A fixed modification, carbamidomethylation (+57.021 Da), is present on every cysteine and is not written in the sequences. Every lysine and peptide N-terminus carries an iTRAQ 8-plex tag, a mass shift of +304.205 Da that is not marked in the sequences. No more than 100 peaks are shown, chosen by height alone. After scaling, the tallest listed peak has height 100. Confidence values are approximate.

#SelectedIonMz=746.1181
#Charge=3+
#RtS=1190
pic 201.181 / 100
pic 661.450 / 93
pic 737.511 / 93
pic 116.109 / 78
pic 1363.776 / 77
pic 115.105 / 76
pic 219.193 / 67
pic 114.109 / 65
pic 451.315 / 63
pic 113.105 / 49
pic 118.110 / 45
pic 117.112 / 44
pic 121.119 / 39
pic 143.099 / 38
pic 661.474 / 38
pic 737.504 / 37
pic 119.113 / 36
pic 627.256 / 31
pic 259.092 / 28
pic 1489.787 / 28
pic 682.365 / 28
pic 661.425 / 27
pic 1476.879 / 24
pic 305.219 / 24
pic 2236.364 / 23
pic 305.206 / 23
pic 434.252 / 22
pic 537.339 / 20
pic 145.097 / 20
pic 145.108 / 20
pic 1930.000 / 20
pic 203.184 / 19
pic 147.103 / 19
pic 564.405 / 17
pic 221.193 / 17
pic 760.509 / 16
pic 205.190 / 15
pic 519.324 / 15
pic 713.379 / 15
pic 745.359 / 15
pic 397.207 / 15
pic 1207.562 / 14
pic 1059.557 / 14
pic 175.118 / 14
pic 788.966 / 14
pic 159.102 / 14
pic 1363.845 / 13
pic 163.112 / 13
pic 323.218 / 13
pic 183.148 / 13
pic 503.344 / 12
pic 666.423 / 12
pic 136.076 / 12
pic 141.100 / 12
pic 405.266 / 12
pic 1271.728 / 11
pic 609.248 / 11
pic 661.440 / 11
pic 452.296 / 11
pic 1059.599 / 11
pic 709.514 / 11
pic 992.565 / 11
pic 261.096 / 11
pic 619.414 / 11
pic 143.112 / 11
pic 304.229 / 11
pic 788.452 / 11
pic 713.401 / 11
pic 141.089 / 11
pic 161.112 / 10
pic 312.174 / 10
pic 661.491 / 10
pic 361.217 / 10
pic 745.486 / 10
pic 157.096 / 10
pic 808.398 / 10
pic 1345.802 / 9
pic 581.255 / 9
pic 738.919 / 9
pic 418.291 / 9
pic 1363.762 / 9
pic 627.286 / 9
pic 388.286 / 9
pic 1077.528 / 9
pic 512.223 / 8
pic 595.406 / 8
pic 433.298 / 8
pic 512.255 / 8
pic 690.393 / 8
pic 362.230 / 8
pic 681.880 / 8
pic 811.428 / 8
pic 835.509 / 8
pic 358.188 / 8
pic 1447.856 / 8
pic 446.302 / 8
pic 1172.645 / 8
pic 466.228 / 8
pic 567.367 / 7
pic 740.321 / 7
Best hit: KPGIEDDIVPLK (99%)
Modifications: only the fixed ones; Formula: C81[13C]21H174N23[15N]3O28; Precursor mass error: -12.6 ppm; Intensity explained: 41%; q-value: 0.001; Neutral mass: 2235.332 Da; Peptide ends: one end was not made by the enzyme
Matched peaks: 451.315 y1 | 564.405 y2 | 661.450 y3 | 760.509 y4 | 1345.802 y9 | 737.511 b1 | 446.302 b3++ | 567.367 b5++ | 1363.762 b7 | 1476.879 b8 | 738.919 b8++ | 788.452 b9++ | 709.514 a1 | 2236.364 p | 397.207 internal-PGIE | 627.256 internal-PGIEDD | 113.105 tag reporter | 114.109 tag reporter | 115.105 tag reporter | 116.109 tag reporter | 117.112 tag reporter | 118.110 tag reporter | 119.113 tag reporter | 121.119 tag reporter

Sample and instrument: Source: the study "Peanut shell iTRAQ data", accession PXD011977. Taxon: Arachis hypogaea. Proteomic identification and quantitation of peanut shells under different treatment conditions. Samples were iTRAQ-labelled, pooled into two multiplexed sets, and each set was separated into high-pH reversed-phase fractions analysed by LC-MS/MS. The peptides come from proteins digested with trypsin. The mass spectrometer was TripleTOF 5600.